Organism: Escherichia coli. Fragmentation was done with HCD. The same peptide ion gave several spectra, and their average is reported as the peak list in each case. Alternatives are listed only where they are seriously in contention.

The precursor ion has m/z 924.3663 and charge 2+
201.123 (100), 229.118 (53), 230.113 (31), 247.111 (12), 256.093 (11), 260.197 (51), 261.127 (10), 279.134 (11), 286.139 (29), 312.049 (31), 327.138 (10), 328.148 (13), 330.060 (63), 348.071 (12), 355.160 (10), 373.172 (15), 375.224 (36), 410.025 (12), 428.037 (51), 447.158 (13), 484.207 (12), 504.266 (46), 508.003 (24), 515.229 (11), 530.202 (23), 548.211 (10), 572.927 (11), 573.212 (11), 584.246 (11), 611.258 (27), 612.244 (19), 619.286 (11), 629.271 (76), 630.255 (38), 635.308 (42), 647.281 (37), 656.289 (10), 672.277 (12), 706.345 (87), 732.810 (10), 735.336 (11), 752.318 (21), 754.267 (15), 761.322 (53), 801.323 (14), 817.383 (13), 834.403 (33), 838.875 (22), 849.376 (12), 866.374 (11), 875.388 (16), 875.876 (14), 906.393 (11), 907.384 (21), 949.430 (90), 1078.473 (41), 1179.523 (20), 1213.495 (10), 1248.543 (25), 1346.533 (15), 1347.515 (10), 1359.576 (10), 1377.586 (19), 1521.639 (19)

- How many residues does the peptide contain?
  16 residues long.

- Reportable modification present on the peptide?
  Yes, the peptide bears phosphorylation on S6.

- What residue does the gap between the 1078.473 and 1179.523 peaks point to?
  The gap amounts to 101.050; the matching residue is threonine (T) at residue mass 101.048.

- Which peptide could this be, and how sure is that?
  DIGSES[+79.9663]TEDQAMEDIK, very likely, 95%

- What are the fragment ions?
  201.12 = a2, 949.43 = y8, 706.35 = y6, 229.12 = b2, 761.32 = y14-H3PO4^2, 260.20 = y2, 504.27 = y4, 635.31 = y5, 1078.47 = y9, 375.22 = y3, 834.40 = y7, 286.14 = b3, 1248.54 = y11-H3PO4, 1179.52 = y10, 1377.59 = y12-H3PO4, 1521.64 = y14-H3PO4, 373.17 = b4, 801.32 = b8-H3PO4, 447.16 = int. AMED, 817.38 = y7-NH3, 484.21 = b5-H2O, 355.16 = b4-H2O, 732.81 = y13-H3PO4^2